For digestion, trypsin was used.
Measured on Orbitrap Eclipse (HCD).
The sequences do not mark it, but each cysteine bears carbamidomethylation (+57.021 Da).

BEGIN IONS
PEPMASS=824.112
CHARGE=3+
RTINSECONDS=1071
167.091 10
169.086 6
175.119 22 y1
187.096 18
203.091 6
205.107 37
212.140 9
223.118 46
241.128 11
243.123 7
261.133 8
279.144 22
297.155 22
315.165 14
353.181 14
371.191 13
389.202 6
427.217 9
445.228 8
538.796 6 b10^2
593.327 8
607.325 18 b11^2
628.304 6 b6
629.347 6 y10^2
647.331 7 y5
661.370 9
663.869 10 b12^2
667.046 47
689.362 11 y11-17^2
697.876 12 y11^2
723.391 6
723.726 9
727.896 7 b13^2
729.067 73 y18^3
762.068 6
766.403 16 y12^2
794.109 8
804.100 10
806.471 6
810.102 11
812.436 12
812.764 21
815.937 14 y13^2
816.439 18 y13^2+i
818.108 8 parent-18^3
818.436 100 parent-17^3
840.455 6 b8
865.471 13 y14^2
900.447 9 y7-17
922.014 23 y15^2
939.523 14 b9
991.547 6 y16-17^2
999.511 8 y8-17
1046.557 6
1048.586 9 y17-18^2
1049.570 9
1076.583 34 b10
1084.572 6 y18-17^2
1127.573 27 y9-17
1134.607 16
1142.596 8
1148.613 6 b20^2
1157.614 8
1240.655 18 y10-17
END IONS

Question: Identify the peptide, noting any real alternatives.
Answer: GLDADRLVVHHIQVNRAQCLR
Assignment confidence: high